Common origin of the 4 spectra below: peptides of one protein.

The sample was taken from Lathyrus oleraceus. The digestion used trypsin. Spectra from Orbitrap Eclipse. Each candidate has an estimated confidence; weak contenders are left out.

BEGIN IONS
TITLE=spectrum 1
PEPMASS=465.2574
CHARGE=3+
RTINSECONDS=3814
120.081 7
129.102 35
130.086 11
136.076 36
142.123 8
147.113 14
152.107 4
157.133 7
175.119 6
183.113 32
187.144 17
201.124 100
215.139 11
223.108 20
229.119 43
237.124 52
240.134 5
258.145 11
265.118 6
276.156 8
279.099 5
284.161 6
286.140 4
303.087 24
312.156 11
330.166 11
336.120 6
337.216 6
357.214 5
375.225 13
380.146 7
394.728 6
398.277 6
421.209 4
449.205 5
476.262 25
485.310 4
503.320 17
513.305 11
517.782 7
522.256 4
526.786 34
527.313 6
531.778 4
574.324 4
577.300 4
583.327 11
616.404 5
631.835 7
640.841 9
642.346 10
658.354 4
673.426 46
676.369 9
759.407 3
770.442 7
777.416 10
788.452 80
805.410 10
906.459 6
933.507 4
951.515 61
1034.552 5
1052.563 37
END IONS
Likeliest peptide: LDLTYDGLKVEK
Assignment confidence: high
Matched peaks:
129.102,y1-H2O
130.086,y1-NH3
136.076,imm(Y)
147.113,y1
187.144,int. LT-CO
201.124,a2
215.139,int. LT
229.119,b2
237.124,int. TY-CO
258.145,y2-H2O
265.118,int. TY
276.156,y2
279.099,int. YD
286.140,int. DGL
312.156,int. DLT-H2O
330.166,int. DLT
336.120,int. YDG
337.216,y6^2
357.214,y3-H2O
375.225,y3
380.146,int. TYD
394.728,y7^2
398.277,int. GLKV
449.205,int. YDGL
476.262,y8^2
485.310,y4-H2O
503.320,y4
517.782,y9-H2O^2
526.786,y9^2
574.324,y10-H2O^2
583.327,y10^2
616.404,y5
631.835,y11-H2O^2
640.841,y11^2
673.426,y6
770.442,y7-H2O
788.452,y7
933.507,y8-H2O
951.515,y8
1034.552,y9-H2O
1052.563,y9

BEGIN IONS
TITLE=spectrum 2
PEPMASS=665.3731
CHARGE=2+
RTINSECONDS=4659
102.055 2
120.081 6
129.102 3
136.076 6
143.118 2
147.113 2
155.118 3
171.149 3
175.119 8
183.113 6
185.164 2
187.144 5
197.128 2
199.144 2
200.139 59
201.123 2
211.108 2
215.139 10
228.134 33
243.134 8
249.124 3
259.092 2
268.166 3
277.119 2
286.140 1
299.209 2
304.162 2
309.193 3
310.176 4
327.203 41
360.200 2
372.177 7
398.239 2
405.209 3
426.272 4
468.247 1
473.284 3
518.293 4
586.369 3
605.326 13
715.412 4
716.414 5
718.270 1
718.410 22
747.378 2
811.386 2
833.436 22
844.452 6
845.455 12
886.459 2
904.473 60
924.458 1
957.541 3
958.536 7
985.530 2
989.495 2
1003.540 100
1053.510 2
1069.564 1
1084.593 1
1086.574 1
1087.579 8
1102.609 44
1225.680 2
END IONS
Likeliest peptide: NLVVADLSLTER
Assignment confidence: high
Matched peaks:
102.055,imm(E)
171.149,int. VV-CO
175.119,y1
183.113,int. LS-H2O
187.144,int. LT-CO
197.128,int. LT-H2O
199.144,int. VV
200.139,a2
201.123,int. LS
211.108,b2-NH3
215.139,int. LT
228.134,b2
286.140,int. VAD
299.209,a3
304.162,y2
309.193,b3-H2O
310.176,b3-NH3
327.203,b3
405.209,y3
426.272,b4
518.293,y4
605.326,y5
718.410,y6
833.436,y7
886.459,y8-H2O
904.473,y8
985.530,y9-H2O
1003.540,y9
1084.593,y10-H2O
1102.609,y10

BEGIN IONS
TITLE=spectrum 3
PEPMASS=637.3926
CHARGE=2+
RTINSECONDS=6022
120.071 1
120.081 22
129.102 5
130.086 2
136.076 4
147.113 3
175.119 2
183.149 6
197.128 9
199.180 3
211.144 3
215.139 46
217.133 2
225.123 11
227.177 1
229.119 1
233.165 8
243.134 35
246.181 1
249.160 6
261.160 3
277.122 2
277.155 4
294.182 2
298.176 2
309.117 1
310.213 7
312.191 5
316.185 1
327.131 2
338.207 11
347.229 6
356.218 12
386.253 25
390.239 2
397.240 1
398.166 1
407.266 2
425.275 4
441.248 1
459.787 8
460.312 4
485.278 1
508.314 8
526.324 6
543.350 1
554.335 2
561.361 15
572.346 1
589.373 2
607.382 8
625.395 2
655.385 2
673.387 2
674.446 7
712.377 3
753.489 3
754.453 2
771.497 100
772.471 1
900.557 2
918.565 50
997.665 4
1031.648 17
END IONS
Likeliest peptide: ELIFPITLTVK
Assignment confidence: high
Matched peaks:
120.081,imm(F)
129.102,y1-H2O
130.086,y1-NH3
147.113,y1
183.149,int. PI-CO
199.180,int. LI-CO
211.144,int. PI
215.139,a2
225.123,b2-H2O
227.177,int. LI
233.165,int. IF-CO
243.134,b2
246.181,y2
261.160,int. IF
294.182,int. PIT-H2O
298.176,int. TLT-H2O
312.191,int. PIT
316.185,int. TLT
338.207,b3-H2O
347.229,y3
356.218,b3
386.253,y7^2
425.275,int. PITL
459.787,y8^2
460.312,y4
485.278,b4-H2O
526.324,int. PITLT
543.350,y5-H2O
561.361,y5
625.395,int. PITLTV
674.446,y6
753.489,y7-H2O
771.497,y7
900.557,y8-H2O
918.565,y8
1031.648,y9

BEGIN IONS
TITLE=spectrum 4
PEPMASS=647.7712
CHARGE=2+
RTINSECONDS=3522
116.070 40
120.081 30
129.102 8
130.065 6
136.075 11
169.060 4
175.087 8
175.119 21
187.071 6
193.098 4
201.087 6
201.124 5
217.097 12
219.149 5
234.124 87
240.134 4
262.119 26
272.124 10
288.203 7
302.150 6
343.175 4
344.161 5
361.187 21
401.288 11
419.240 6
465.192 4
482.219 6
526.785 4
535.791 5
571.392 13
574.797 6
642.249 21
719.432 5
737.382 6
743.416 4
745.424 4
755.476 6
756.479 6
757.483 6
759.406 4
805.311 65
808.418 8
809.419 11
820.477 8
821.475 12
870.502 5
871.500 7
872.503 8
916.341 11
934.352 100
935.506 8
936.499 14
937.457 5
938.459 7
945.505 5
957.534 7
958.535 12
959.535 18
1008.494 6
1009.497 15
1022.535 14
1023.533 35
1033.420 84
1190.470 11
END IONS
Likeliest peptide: NFVEYC(+57.02)C(+57.02)FR
Assignment confidence: high
Matched peaks:
120.081,imm(F)
136.075,imm(Y)
175.119,y1
234.124,a2
262.119,b2
343.175,b3-H2O
344.161,b3-NH3
361.187,b3
465.192,y3-NH3
482.219,y3
642.249,y4
805.311,y5
916.341,y6-H2O
934.352,y6
1033.420,y7

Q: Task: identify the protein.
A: Uncharacterized protein (KIW84_015818, A0A9D5H117, Pisum sativum).

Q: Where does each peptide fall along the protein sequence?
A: NFVEYCCFR (154-162), LDLTYDGLKVEK (330-341), NLVVADLSLTER (543-554), ELIFPITLTVK (590-600).

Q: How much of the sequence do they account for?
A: 44 of 810 residues; coverage 5%.